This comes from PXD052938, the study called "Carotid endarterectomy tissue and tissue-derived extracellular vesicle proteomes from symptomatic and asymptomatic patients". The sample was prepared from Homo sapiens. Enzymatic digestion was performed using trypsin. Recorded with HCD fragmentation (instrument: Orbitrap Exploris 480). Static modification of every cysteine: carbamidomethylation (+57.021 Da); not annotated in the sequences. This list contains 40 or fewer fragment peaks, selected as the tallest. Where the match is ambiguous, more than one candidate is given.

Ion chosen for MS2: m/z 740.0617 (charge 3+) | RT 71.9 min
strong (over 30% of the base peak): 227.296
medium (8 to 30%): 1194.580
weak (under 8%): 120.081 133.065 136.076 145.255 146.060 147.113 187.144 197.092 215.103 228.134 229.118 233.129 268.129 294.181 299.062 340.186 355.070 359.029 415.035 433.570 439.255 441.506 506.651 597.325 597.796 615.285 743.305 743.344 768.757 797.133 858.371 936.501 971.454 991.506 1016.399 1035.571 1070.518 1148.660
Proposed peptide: TLEGPVPLEVIVIDQNDNRP
Confidence in the match: fairly confident
Modifications: none; Chemical formula: C97H160N26O33; Calculated monoisotopic mass: 2217.1641 Da; Precursor mass error: -0.4 ppm; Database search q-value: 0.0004; Protein: Cadherin-13 (CDH13, P55290); Residues: 224-243; Organism: Homo sapiens; Neutral mass: 2217.163 Da; Stretches of unproven order: T1-V6, P7-E9, N16-P20
Marked peaks: 187.144 = a2, 597.325 = b6, 615.285 = y5, 743.344 = y6, 858.371 = y7, 936.501 = b9, 971.454 = y8, 1035.571 = b10, 1070.518 = y9, 1148.660 = b11